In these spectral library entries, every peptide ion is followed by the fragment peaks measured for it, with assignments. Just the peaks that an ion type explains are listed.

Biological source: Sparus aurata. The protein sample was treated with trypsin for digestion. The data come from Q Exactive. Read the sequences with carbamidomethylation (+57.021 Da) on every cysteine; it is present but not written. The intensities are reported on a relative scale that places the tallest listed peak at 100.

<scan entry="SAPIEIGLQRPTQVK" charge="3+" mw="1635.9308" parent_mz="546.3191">
<Mz>129.101 130.085 131.081 147.112 159.075 246.179 340.184 493.624 513.803 570.345 625.857 634.865 691.407 739.933 1026.598 1139.687 1268.720</Mz>
<RelativeIntensity>57.1 29.1 66.7 66.3 29.3 14.7 32.9 39.4 21.6 40.4 16.1 100.0 56.0 27.5 31.0 14.1 11.2</RelativeIntensity>
<annotation>"y1-H2O" "y1-NH3" "a2" "y1" "b2" "y2" "PIE internal" "y13^3" "y9^2" "y10^2" "y11-H2O^2" "y11^2" "y12^2" "y13^2" "y9" "y10" "y11"</annotation>
</scan>
P(correct): 0.99

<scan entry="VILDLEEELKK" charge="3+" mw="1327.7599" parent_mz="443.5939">
<Mz>102.055 129.102 130.086 147.112 185.164 199.180 201.122 213.159 215.138 227.174 229.117 241.081 242.185 243.133 257.196 259.091 275.207 342.201 358.159 370.122 372.175 388.134 388.290 441.269 487.202 501.216 502.267 517.332 558.808 628.364 646.372 757.405 775.416 888.499 985.515 1003.526 1116.611</Mz>
<RelativeIntensity>14.2 43.3 12.4 20.0 100.0 20.2 40.0 22.5 6.0 6.0 30.4 3.5 8.5 9.4 3.1 8.9 16.7 11.2 5.0 3.1 5.1 6.6 10.2 3.2 3.2 4.3 9.1 8.9 16.5 4.2 26.0 5.9 25.9 26.0 3.4 32.1 3.7</RelativeIntensity>
<annotation>"E immonium" "y1-H2O" "y1-NH3" "y1" "a2" "IL-CO internal" "LD-CO internal" "b2" "LE-CO internal" "IL internal" "LD internal" "EE-H2O internal" "LK internal" "LE internal" "y2-H2O" "EE internal" "y2" "ILD internal" "DLE internal" "EEE-H2O internal" "LEE internal" "EEE internal" "y3" "b4" "DLEE internal" "LEEE internal" "y8^2" "y4" "y9^2" "y5-H2O" "y5" "y6-H2O" "y6" "y7" "y8-H2O" "y8" "y9"</annotation>
</scan>
P(correct): 0.99

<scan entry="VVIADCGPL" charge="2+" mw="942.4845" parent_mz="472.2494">
<Mz>70.066 72.081 86.097 88.040 127.086 133.043 155.081 157.133 171.148 185.128 185.164 199.143 213.159 229.154 286.175 300.154 312.226 347.101</Mz>
<RelativeIntensity>73.6 50.4 100.0 2.3 2.2 1.8 4.3 1.8 26.3 3.1 15.3 16.1 5.1 26.1 4.5 2.8 2.8 1.6</RelativeIntensity>
<annotation>"P immonium" "V immonium" "L/I immonium" "D immonium" "GP-CO internal" "C(cam) immonium" "GP internal" "IA-CO internal" "a2" "IA internal" "VI-CO internal" "b2" "VI internal" "y2" "y3" "IAD internal" "b3" "ADC internal"</annotation>
</scan>
P(correct): 0.95

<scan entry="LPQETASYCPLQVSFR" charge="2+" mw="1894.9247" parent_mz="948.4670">
<Mz>136.075 175.118 183.148 211.143 226.117 258.107 339.200 355.159 359.153 409.217 430.191 456.207 468.245 508.284 527.243 622.317 636.343 640.330 846.477 883.412 891.921 1006.507 1169.569 1256.602 1327.639 1428.684 1557.724 1685.787</Mz>
<RelativeIntensity>18.6 22.5 37.8 20.0 75.0 20.7 27.5 69.3 21.4 48.2 16.0 18.9 28.6 24.7 15.9 15.3 15.2 15.7 97.7 19.4 32.3 89.3 61.8 100.0 79.1 64.7 58.8 36.7</RelativeIntensity>
<annotation>"Y immonium" "y1" "a2" "b2" "PQ internal" "QE internal" "b3" "PQE internal" "QET internal" "y3" "QETA internal" "PQET internal" "b4" "y4" "PQETA internal" "b6-H2O" "y5" "b6" "y7" "y15-NH3^2" "y15^2" "y8" "y9" "y10" "y11" "y12" "y13" "y14"</annotation>
</scan>
P(correct): 0.99